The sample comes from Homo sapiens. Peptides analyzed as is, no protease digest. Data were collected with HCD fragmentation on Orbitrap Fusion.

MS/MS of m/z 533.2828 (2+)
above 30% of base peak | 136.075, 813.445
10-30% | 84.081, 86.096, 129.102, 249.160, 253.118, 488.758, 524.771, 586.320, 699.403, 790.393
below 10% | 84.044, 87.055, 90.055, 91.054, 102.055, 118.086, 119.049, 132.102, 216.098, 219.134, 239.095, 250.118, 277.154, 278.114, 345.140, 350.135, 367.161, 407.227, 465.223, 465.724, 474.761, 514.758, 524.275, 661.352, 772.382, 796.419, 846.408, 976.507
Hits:
1) KLSQEINYA (confidence 90%)
2) KSGEAIINYA (confidence 5%)
The fragments do not clearly separate these candidates.
Molecular formula: C47H76N12O16
Calculated monoisotopic mass: 1064.5502 Da
Precursor error: +0.8 ppm
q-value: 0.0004
Organism: Homo sapiens
Neutral mass: 1064.551 Da
Residues whose order the peaks leave open: K1-E5
Ion assignments (first sequence): immonium Y (136.08); b7 (813.45); immonium L/I (86.10); b8++ (488.76); immonium K-NH3 (84.08); y2 (253.12); b6 (699.40); prec-NH3++ (524.77); b5 (586.32); b7-NH3 (796.42); prec-H2O++ (524.28); b8 (976.51); int SQE (345.14); int NY-CO (250.12); immonium E-H2O (84.04); y1 (90.06); b7++ (407.23); y3 (367.16); int SQ (216.10); immonium E (102.06); y3-NH3 (350.14); int NY (278.11); immonium N (87.06)